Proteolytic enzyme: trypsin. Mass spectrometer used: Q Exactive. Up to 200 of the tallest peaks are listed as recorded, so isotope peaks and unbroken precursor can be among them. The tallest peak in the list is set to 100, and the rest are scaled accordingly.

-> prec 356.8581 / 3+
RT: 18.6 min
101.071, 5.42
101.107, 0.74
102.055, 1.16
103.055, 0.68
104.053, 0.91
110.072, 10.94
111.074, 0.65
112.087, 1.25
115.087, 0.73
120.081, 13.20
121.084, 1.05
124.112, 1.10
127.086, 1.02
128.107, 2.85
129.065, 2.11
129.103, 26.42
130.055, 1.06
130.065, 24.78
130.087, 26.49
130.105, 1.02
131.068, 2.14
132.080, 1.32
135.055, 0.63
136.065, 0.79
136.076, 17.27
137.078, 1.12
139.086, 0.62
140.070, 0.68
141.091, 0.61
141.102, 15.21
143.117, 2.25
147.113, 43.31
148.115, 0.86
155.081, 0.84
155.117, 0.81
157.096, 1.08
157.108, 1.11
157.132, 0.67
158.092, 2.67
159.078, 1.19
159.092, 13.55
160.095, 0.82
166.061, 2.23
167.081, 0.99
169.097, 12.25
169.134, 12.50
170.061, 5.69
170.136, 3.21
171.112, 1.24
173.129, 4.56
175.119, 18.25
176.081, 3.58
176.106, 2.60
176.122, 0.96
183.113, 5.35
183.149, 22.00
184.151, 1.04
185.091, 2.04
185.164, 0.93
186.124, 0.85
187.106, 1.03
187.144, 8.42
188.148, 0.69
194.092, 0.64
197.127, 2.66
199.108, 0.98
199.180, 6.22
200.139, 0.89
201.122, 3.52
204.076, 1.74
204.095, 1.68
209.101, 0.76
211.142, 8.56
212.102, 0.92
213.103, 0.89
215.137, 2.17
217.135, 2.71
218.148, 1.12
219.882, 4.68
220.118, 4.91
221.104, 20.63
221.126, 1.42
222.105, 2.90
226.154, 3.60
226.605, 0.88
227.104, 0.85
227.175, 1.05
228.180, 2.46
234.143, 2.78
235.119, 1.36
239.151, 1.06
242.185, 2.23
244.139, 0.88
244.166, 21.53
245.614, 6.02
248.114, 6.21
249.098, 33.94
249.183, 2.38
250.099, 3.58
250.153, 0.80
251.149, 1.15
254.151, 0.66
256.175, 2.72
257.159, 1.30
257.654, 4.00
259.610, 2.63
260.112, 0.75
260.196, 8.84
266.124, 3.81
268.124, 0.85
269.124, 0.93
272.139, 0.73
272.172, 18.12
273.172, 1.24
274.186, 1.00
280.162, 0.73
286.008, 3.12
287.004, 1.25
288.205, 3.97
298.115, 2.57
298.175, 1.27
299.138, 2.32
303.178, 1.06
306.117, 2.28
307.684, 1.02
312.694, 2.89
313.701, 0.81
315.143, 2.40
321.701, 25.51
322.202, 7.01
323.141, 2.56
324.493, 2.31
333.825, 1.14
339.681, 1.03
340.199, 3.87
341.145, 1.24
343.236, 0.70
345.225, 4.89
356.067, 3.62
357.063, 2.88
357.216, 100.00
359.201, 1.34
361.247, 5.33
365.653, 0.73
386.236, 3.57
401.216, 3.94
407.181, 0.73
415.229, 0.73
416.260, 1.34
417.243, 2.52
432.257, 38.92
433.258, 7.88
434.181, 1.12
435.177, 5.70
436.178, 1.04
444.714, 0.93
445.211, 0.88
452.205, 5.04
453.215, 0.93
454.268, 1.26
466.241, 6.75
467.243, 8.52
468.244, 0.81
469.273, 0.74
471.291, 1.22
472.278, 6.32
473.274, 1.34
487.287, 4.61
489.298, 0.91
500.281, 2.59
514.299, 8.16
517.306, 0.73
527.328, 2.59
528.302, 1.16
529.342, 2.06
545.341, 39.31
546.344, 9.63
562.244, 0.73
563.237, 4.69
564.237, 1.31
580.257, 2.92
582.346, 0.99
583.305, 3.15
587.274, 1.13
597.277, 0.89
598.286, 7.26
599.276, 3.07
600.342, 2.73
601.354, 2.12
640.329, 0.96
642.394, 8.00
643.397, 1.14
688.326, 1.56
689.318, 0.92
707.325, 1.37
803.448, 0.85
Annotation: 147.113: y1 | 260.196: y2 | 361.247: y3 | 489.298: y4 | 803.448: y6 | 266.124: b2 | 452.205: b3 | 226.605: b3(2+) | 580.257: b4 | 129.103: y1-18 | 130.087: y1-17 | 242.185: y2-18 | 343.236: y3-18 | 471.291: y4-18 | 472.278: y4-17 | 600.342: y5-17 | 248.114: b2-18 | 249.098: b2-17 | 435.177: b3-17 | 562.244: b4-18 | 563.237: b4-17 | 453.215: b7-17(2+) | 101.071: a1 | 101.107: immonium K | 110.072: immonium H | 159.092: immonium W | 111.074: immonium H+i | 148.115: y1+i | 160.095: immonium W+i | 436.178: b3-17+i | 564.237: b4-17+i
Interpretation: QHWQQTLK 0.99
Formula: C48H73N15O13
Calculated mass: 1067.5512 Da
Mass error: +1.2 ppm
Backbone bonds with an ion: 6 of 7
Observed mass: 1067.552 Da
Order not fixed by the main ion series: Q1-H2